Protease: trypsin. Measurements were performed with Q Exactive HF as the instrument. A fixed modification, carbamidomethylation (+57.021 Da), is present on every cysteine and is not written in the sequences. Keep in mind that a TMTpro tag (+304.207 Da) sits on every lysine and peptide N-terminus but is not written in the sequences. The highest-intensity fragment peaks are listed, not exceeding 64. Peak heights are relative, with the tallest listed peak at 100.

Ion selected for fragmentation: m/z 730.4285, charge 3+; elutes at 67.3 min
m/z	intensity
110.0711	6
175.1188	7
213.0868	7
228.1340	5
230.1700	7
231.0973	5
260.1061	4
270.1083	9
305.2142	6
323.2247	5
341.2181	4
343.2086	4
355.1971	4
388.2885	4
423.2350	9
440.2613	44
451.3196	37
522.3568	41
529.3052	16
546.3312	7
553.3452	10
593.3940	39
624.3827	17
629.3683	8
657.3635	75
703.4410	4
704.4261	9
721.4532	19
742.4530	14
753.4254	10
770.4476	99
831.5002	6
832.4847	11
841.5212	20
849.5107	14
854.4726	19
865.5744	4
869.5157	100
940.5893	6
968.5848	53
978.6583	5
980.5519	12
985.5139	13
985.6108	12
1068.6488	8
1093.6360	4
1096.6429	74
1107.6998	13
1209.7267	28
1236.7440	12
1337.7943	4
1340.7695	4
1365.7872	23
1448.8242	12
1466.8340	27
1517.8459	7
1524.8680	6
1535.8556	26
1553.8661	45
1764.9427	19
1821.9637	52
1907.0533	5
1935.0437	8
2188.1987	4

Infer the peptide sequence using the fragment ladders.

The precursor ion (m/z 730.4285, charge 3+) has a neutral mass of 2188.264 Da.

Reading the y ions from the C-terminus, with water plus a proton (19.018) as the start:
y1 451.3196: +432.3018 = K(+304.21)
y2 522.3568: +71.0372 = A
y3 593.3940: +71.0372 = A
y4 721.4532: +128.0592 = Q
y5 849.5107: +128.0575 = Q
y6 980.5519: +131.0412 = M
y7 1093.6360: +113.0841 = L/I
The gap from the last y ion to the whole peptide (MH+) is 1095.63, which corresponds to an open gap

From a start of one proton (1.007), the b ions read from the N-terminal end:
b2 529.3052: +528.2979 = a gap consistent with H + S, after taking off the terminal +304.21
b3 657.3635: +128.0583 = Q
b4 770.4476: +113.0841 = L/I
b5 869.5157: +99.0681 = V
b6 968.5848: +99.0691 = V
b7 1096.6429: +128.0581 = Q
b8 1209.7267: +113.0838 = L/I
b9 1340.7695: +131.0428 = M

The steps fix {528.2979}QLVVQLMQQAAK, where a mass stands for residues that they leave open. Any L could be I.

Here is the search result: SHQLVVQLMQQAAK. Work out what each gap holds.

Gap 528.2979 -> [+304.2071]-SH (528.298)
The whole peptide comes to 2188.265 Da, against 2188.264 measured.

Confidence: 99%
Assigned peaks: 110.0711 immonium H, 228.1340 VQ internal, 260.1061 MQ internal, 305.2142 cleaved tag, 341.2181 QLV internal, 451.3196 y1, 522.3568 y2, 529.3052 b2, 593.3940 y3, 629.3683 a3, 657.3635 b3, 703.4410 y4-H2O, 704.4261 y4-NH3, 721.4532 y4, 742.4530 a4, 753.4254 b4-NH3, 770.4476 b4, 832.4847 y5-NH3, 841.5212 a5, 849.5107 y5, 869.5157 b5, 940.5893 a6, 968.5848 b6, 980.5519 y6, 1068.6488 a7, 1093.6360 y7, 1096.6429 b7, 1209.7267 b8, 1340.7695 b9